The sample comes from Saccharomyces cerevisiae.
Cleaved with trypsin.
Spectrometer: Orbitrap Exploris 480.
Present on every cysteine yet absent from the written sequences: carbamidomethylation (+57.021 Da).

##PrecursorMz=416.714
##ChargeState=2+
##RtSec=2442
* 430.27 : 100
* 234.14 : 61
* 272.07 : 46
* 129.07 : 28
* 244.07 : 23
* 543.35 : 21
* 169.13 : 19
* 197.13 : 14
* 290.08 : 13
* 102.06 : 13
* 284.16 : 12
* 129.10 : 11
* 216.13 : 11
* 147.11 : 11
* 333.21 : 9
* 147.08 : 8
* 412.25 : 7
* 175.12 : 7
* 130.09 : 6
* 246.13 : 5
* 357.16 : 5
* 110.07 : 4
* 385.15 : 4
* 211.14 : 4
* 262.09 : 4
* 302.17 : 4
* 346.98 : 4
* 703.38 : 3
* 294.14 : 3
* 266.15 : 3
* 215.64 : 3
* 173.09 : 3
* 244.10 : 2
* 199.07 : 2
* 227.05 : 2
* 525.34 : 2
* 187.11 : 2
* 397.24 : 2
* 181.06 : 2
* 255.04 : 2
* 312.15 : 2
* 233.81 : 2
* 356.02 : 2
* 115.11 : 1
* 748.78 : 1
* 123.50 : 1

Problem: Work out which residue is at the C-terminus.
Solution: Lysine, written K.

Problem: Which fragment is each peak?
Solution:
147.11	y1
234.14	y2
333.21	y3
430.27	y4
215.64	y4(2+)
543.35	y5
703.38	y6
290.08	b2
129.10	y1-H2O
130.09	y1-NH3
216.13	y2-H2O
412.25	y4-H2O
525.34	y5-H2O
272.07	b2-H2O
385.15	b3-H2O
102.06	a1
262.09	a2
169.13	int. PV-CO
187.11	int. VS
197.13	int. PV
211.14	int. IP
266.15	int. PVS-H2O
284.16	int. PVS
397.24	int. IPVS

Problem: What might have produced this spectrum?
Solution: {"ECIPVSK": 0.99}